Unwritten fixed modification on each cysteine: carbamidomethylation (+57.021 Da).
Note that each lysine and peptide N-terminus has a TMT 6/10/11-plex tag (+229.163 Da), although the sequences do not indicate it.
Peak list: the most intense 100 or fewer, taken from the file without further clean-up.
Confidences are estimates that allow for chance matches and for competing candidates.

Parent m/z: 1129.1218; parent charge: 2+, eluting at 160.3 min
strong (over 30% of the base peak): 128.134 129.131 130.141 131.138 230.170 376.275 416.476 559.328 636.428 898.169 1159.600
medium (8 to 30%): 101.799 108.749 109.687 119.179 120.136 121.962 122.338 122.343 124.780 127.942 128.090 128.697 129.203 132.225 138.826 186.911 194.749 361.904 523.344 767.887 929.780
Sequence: TLDTDLDGVVTFDLFK 90%
Monoisotopic mass: 2256.2295 Da | Precursor error: -0.2 ppm | Matched intensity: 53% | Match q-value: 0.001 | Protein match: Calpain-1 catalytic subunit (IARS1, A0ABI7ZY33) | Species: Felis catus | Stretches of unproven order: T1-D3, T4-V9, V10-D13
Peak annotations:
130.14: reporter
131.14: reporter
129.13: reporter
128.13: reporter
636.43: y_3
230.17: tag ion
559.33: b_3
376.28: y_1
1159.60: b_9
523.34: y_2

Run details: The sample was taken from Felis catus. Conditions of this sample: material: kidney cortex. Cleavage enzyme: trypsin. Instrument for these spectra: Orbitrap Fusion Lumos.